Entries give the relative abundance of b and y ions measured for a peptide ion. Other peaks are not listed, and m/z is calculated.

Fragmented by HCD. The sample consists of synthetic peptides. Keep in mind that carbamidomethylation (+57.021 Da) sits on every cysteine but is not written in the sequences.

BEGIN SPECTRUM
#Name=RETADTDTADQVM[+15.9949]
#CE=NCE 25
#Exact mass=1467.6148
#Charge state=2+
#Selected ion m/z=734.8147
ProductMz	RelativeIntensity	Ion
166.053	100	y1
265.122	87	y2
286.151	3	b2
387.199	3	b3
393.180	12	y3
445.696	9	b8 2+
458.236	8	b4
481.215	12	b9 2+
508.207	16	y4
538.728	34	b10 2+
573.263	15	b5
579.244	8	y5
602.757	50	b11 2+
652.292	44	b12 2+
674.310	11	b6
680.292	6	y6
789.337	21	b7
795.319	3	y7
890.385	22	b8
896.367	3	y8
961.422	44	b9
1011.394	2	y9
1076.449	36	b10
1204.508	75	b11
1303.576	61	b12
END SPECTRUM

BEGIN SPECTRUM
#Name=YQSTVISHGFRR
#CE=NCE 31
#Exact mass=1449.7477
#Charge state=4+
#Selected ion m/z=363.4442
ProductMz	RelativeIntensity	Ion
175.119	40	y1
224.794	3	y5 3+
239.648	1	y3 2+
253.805	1	y6 3+
268.159	5	y4 2+
291.500	2	y7 3+
292.129	19	b2
331.220	3	y2
336.688	20	y5 2+
379.161	8	b3
380.204	81	y6 2+
436.746	81	y7 2+
478.288	28	y3
480.209	4	b4
486.280	35	y8 2+
535.310	9	y4
536.804	11	y9 2+
580.320	4	y10 2+
672.369	43	y5
759.401	100	y6
END SPECTRUM

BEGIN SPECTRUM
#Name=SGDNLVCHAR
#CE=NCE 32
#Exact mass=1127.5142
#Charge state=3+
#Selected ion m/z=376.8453
ProductMz	RelativeIntensity	Ion
145.061	45	b2
175.119	89	y1
192.111	6	y3 2+
246.156	93	y2
260.088	5	b3
272.126	16	y4 2+
321.661	72	y5 2+
374.131	3	b4
378.203	8	y6 2+
383.215	38	y3
435.224	6	y7 2+
442.190	3	b8 2+
487.215	24	b5
492.738	6	y8 2+
521.248	23	y9 2+
543.246	100	y4
586.283	72	b6
642.314	66	y5
746.314	8	b7
755.398	11	y6
869.441	2	y7
984.468	4	y8
END SPECTRUM

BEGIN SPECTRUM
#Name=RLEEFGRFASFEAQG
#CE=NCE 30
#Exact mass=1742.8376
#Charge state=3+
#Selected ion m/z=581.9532
ProductMz	RelativeIntensity	Ion
204.098	5	y2
275.135	2	y3
528.278	1	b4
553.791	4	b9 2+
597.307	13	b10 2+
670.841	29	b11 2+
735.362	100	b12 2+
770.881	34	b13 2+
END SPECTRUM

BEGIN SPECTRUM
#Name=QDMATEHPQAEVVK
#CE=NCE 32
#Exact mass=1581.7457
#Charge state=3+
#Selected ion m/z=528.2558
ProductMz	RelativeIntensity	Ion
147.113	40	y1
244.093	13	b2
246.181	19	y2
345.250	6	y3
375.133	2	b3
385.724	41	y7 2+
454.253	33	y8 2+
474.292	2	y4
518.775	15	y9 2+
545.329	10	y5
569.299	64	y10 2+
604.817	75	y11 2+
670.337	28	y12 2+
673.388	8	y6
718.827	1	b13 2+
727.851	14	y13 2+
770.441	100	y7
907.500	9	y8
1036.542	1	y9
1137.590	2	y10
END SPECTRUM

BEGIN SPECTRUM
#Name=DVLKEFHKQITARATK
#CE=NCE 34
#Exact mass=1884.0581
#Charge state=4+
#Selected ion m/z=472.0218
ProductMz	RelativeIntensity	Ion
147.113	28	y1
215.103	76	b2
319.198	4	y3
324.195	8	y6 2+
328.187	8	b3
339.545	8	y9 3+
380.737	8	y7 2+
385.232	16	y10 3+
434.254	24	y11 3+
444.767	24	y8 2+
447.250	4	b11 3+
477.269	16	y12 3+
499.277	16	b8 2+
508.814	44	y9 2+
519.967	92	y13 3+
546.336	20	y5
557.662	100	y14 3+
563.306	12	b9 2+
577.344	32	y10 2+
580.325	12	b15 3+
585.324	12	b5
647.383	48	y6
650.878	24	y11 2+
670.372	12	b11 2+
715.399	80	y12 2+
732.393	4	b6
760.468	32	y7
779.447	24	y13 2+
888.526	24	y8
1016.621	8	y9
END SPECTRUM